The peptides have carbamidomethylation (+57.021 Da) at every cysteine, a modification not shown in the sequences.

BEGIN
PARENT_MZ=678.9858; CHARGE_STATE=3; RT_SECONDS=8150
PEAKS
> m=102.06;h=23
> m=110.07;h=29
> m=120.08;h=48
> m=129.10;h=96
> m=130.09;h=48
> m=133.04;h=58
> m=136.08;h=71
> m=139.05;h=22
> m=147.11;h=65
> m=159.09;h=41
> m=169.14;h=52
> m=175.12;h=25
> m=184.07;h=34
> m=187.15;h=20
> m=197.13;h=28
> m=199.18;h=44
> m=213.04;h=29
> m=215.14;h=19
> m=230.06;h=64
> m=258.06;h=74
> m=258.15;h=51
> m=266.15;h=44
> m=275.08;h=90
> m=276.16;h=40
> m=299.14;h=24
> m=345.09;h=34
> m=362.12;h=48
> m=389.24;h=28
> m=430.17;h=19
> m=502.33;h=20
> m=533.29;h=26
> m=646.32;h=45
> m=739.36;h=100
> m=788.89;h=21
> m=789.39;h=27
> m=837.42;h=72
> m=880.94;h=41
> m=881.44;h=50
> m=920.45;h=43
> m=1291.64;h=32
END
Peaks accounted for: y1+ +K = 147.11, y2+ +E = 276.16, y3+ +L = 389.24, y4+ +L = 502.33, y7+ +CEE = 920.45, y11+ = 1291.64, y11++ = 646.32, y12++ +W = 739.36, y13++ +V = 788.89, y14++ +P = 837.42, y15++ +S = 880.94, b2+ +CN = 275.08, b3+ +S = 362.12, y1-H2O+ = 129.10, y1-NH3+ = 130.09, y2-H2O+ = 258.15, b2-NH3+ = 258.06, b3-NH3+ = 345.09, a1+ = 133.04, internal PV-CO = 169.14, internal PV = 197.13, internal WGAD = 430.17, immonium E = 102.06, immonium W = 159.09, y13++ M+1 = 789.39, y15++ M+1 = 881.44
Sequence: CNSPVWGADKCEELLEK
ID confidence: near certain, 99%
Modifications: only the fixed ones
Elemental formula: C86H135N23O30S2
Mass error: +8.3 ppm
Cleavages seen: 10 of 16
Taxon: Homo sapiens
Precursor neutral mass: 2033.936 Da

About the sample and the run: Source organism: Homo sapiens. Experimental condition: material: cell line. The method of fragmentation was HCD.